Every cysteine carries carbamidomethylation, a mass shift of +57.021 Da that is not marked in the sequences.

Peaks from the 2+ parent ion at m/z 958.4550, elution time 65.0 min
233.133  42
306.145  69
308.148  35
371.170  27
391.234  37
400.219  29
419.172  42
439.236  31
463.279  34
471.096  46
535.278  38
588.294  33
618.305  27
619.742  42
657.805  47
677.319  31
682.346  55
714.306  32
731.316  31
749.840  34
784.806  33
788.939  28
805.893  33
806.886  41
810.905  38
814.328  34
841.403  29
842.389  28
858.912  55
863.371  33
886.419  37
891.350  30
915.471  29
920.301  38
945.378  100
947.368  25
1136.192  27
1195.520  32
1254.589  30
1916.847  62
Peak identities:
439.24 → y3+ +TYR
814.33 → y6+ +EMD
945.38 → y7+ +M
1254.59 → y10+ +PIV
805.89 → y14++
841.40 → y15++ +A
306.15 → b3+ +AYA
Putative peptide: AYALAN[Deamidated]GPIVMEMDTYR
Certainty: 60%
Lower-ranked matches: something unlisted (confidence 40%)
Observed mass: 1914.895 Da

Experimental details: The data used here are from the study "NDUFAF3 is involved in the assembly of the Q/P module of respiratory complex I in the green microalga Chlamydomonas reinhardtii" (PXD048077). The analysed material came from Chlamydomonas reinhardtii. Sample details: material: purified mitochondria; extract: immunoprecipitation eluate. Cleavage enzyme: trypsin. Instrument = Q Exactive.